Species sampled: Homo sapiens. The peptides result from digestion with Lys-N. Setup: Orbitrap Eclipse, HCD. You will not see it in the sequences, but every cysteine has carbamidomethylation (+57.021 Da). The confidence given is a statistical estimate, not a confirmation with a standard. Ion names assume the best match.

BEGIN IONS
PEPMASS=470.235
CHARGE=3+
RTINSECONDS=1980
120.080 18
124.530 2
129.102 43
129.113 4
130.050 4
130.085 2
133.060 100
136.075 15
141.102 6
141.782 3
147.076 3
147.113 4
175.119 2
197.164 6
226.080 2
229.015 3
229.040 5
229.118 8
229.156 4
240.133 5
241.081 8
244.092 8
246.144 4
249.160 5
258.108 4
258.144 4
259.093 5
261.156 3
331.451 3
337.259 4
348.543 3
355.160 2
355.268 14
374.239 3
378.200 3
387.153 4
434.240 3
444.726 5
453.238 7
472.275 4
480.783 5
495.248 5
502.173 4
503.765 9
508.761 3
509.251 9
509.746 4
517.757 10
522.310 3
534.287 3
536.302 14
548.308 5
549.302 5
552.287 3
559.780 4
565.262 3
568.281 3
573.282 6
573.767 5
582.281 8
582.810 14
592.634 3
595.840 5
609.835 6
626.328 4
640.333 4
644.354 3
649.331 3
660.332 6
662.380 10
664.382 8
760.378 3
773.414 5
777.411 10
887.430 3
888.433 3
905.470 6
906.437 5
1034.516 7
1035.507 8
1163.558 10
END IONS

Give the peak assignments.
133.060 -> y1, 246.144 -> y2, 258.144 -> b2, 549.302 -> b4, 662.380 -> b5, 777.411 -> b6, 905.470 -> b7, 453.238 -> b7++, 1034.516 -> b8, 517.757 -> b8++, 1163.558 -> b9, 582.281 -> b9++, 229.118 -> y2-NH3, 240.133 -> b2-H2O, 444.726 -> b7-NH3++, 509.251 -> b8-NH3++, 573.767 -> b9-NH3++, 241.081 -> int EE-H2O, 244.092 -> int DQ, 258.108 -> int QE, 259.093 -> int EE, 502.173 -> int DQEE, 534.287 -> int EKYI, 136.075 -> imm(Y)

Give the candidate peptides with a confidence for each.
KEKYIDQEELN
Confidence: high, 99%
Runners-up: none

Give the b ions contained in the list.
b2, b4, b5, b6, b7, b8 and b9.